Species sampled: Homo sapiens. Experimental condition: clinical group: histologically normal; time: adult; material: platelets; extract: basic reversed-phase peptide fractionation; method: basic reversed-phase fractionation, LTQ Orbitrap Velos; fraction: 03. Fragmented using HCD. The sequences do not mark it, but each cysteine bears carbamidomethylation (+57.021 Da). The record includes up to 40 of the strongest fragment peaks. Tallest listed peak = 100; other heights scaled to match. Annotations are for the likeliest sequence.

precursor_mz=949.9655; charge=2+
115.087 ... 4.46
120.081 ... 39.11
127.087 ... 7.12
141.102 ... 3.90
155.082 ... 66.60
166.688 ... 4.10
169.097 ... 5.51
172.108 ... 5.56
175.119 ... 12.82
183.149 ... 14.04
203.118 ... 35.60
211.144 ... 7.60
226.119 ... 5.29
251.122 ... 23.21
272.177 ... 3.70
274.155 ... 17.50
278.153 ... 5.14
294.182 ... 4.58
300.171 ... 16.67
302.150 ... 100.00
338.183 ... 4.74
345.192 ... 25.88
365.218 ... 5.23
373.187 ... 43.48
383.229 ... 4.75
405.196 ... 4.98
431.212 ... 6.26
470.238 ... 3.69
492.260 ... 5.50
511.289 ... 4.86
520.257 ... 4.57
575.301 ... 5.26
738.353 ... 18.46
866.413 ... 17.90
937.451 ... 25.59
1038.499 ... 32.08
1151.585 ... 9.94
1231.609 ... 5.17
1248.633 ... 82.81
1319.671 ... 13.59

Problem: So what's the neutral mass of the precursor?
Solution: 1897.916 Da, found by subtracting 1.00728 from the m/z and multiplying the difference by 2.

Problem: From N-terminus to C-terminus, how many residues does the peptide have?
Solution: Residues: 17.

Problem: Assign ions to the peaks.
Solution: int. PGF (302.15), y11 (1248.63), int. PG (155.08), int. PGFA (373.19), Imm-F (120.08), y9 (1038.50), y8 (937.45), a2 (251.12), y6 (738.35), y7 (866.41), int. PL-28 (183.15), y12 (1319.67), y1 (175.12), y10 (1151.59), int. PL (211.14), int. PG-28 (127.09), int. AP (169.10), y11-17 (1231.61), int. PLTAQ (511.29), int. APLT (383.23), y2 (338.18), int. AP-28 (141.10), int. PGFAP (470.24)

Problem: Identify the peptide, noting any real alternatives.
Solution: FMPGFAPLTAQGSQQYR, probability 99%

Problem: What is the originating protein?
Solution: Tubulin beta-1 chain (TUBB1, Q9H4B7), residues 266 to 282.

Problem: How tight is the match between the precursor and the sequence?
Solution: The calculated m/z comes out at 949.9645, for an error of +1.0 ppm.

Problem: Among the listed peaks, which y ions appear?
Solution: y1, y2, y6, y7, y8, y9, y10, y11 and y12.